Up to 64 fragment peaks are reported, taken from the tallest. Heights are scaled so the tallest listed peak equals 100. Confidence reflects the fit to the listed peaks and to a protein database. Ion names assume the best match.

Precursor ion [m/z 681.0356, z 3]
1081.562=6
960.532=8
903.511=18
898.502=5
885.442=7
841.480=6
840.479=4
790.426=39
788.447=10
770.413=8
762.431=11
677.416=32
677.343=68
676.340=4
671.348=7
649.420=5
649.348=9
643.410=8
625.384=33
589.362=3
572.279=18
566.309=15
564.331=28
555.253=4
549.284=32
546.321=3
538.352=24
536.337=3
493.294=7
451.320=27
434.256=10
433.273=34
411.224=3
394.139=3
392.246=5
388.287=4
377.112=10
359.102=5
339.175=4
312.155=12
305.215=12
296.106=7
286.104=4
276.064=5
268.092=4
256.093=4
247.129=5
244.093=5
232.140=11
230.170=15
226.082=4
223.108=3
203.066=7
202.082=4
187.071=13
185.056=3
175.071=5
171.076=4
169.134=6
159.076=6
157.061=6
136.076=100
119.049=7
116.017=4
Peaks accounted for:
y(2): 232.140
whole tag: 305.215
b(1): 433.273
y(5)-NH3: 555.253
y(5): 572.279
b(3): 643.410
y(6): 671.348
y(7): 770.413
y(8): 885.442
b(6): 960.532
y(10): 1081.562
Possible peptides:
* (+304.21)-QPLTTDPVDVVPQDGR: high
Mods: a TMTpro tag on the N-terminus
Calculated monoisotopic mass: 2040.0812 Da
Precursor mass error: +1.8 ppm
Share of listed intensity explained: 16%
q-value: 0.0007
Protein match: MYND-type zinc finger-containing chromatin reader ZMYND8 (ZMYND8, Q9ULU4)
Location: 71-86
Protein's organism: Homo sapiens
Neutral mass: 2040.085 Da
Apparently also in the isolation window: (+304.21)-EDQLLC(+57.02)TDC(+57.02)YSNEYSSK(+304.21) (4+), giving y(1) 451.320, y(2) 538.352, b(2) 549.284, y(3) 625.384, b(3) 677.343, y(4) 788.447, b(4) 790.426, b(5) 903.511

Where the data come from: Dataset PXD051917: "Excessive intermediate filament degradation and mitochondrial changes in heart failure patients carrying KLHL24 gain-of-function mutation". Sample organism: Homo sapiens. Proteins were digested with trypsin. For these measurements the instrument was Orbitrap Exploris 480 and fragmentation was done by HCD.